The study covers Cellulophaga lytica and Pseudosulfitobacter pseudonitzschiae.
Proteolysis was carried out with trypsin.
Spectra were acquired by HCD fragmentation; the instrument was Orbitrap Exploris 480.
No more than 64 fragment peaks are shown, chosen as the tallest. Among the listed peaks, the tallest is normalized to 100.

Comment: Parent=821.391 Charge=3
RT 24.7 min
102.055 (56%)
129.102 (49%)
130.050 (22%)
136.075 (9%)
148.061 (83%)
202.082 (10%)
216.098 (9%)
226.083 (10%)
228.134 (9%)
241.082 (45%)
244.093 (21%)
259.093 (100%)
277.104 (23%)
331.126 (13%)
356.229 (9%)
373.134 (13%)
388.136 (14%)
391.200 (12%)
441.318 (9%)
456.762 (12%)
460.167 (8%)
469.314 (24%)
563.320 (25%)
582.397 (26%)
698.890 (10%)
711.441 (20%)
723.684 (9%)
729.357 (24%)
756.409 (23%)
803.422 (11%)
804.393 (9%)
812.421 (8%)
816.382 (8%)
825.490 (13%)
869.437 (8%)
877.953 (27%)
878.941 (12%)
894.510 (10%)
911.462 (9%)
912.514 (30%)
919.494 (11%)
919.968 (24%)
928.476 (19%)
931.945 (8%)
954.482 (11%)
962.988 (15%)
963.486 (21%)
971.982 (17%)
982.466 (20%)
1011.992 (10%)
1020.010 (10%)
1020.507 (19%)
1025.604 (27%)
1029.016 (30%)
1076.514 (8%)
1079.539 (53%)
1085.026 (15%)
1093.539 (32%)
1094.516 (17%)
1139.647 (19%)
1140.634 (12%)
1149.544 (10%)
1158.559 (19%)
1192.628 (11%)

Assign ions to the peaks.
148.061,y1
277.104,y2
356.229,b3
469.314,b4
582.397,b5
711.441,b6
825.490,b7
912.514,b8
456.762,b8++
1025.604,b9
1139.647,b10
698.890,b12++
756.409,b13++
877.953,b15++
928.476,b16++
971.982,b17++
1029.016,b18++
1093.539,b19++
130.050,y1-H2O
259.093,y2-H2O
388.136,y3-H2O
894.510,b8-H2O
812.421,b14-NH3++
869.437,b15-NH3++
919.968,b16-NH3++
962.988,b17-H2O++
963.486,b17-NH3++
1020.010,b18-H2O++
1020.507,b18-NH3++
1085.026,b19-NH3++
1149.544,b20-NH3++
441.318,a4
202.082,int NS
216.098,int NT
226.083,int EN-H2O
228.134,int LN
244.093,int EN
331.126,int ENS
373.134,int NEE
460.167,int DENT
102.055,imm E

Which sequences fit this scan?
KLNILENSINKEDENTSNEEE (very strong)

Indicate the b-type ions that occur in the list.
b3, b4, b5, b6, b7, b8, b9, b10, b12, b13, b15, b16, b17, b18 and b19.